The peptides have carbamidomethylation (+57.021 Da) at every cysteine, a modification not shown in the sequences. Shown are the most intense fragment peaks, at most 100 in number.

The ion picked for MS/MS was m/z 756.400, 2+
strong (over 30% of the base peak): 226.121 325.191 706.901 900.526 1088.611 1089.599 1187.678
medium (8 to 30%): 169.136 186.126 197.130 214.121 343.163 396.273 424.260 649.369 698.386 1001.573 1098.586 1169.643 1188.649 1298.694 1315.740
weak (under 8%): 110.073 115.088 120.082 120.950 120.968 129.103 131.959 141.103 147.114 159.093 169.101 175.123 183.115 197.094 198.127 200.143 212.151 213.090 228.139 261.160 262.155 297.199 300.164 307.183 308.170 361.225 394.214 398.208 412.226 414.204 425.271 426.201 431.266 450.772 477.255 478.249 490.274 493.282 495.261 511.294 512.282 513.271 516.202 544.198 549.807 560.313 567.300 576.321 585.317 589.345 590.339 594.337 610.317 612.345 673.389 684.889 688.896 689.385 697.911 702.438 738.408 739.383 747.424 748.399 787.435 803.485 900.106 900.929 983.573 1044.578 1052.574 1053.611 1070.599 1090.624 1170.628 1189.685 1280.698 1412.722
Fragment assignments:
mz,ion
129.103,y1-H2O
147.114,y1
186.126,a2
197.094,b2-NH3
214.121,b2
261.160,y3
343.163,b3
394.214,y8++
414.204,b4
431.266,y5
549.807,y11++
560.313,y6
576.321,y12-H2O++
585.317,y12++
673.389,y7
787.435,y8
1098.586,y11
1169.643,y12
1298.694,y13
ID: NVEAPDVNLEGLGGK
ID confidence: 90%
Modifications: none; Chemical formula: C64H106N18O24; Cleavages seen: 9 of 14; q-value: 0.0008; Neutral mass: 1510.785 Da; Peptide ends: one end was not made by the enzyme; Order taken from the database: N1-V2, P5-V7, G11-L12

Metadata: Sample organism: Homo sapiens. Proteolytic enzyme: trypsin. Fragmentation: HCD; instrument: Q Exactive.